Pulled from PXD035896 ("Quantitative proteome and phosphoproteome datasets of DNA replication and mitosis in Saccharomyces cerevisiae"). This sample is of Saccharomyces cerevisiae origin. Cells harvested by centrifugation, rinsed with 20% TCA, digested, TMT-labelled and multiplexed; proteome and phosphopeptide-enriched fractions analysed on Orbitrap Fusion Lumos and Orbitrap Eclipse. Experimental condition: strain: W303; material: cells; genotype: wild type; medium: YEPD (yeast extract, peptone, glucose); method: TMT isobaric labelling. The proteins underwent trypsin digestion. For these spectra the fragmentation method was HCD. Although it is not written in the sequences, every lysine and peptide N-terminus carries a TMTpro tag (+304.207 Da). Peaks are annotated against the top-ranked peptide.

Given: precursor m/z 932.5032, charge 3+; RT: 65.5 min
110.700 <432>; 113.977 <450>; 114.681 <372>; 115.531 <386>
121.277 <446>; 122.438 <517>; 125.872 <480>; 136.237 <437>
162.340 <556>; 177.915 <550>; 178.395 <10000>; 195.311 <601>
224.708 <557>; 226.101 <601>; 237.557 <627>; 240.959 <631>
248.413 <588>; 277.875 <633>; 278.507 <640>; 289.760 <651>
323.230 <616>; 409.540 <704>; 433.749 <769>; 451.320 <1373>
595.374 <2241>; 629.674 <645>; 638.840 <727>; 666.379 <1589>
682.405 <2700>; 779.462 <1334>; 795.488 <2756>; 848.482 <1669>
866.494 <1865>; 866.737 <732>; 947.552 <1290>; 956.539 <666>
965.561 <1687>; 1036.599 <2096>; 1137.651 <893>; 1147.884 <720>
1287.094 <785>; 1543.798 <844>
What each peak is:
y(1): 451.320
y(3): 595.374
y(4): 682.405
y(5): 795.488
b(3): 666.379
b(4): 779.462
b(5): 866.494
b(6): 965.561
b(7): 1036.599
b(8): 1137.651
b(5)-H2O: 848.482
b(6)-H2O: 947.552
Plausible peptides:
* DFVLSVATTQNDEYILSGSK | 0.99
Mods: only the fixed ones
Theoretical neutral mass: 2794.4886 Da
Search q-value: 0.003
Protein match: General transcriptional corepressor TUP1 (TUP1, P16649)
Residues the ladder does not order: D1-V3, T9-I15, G18-S19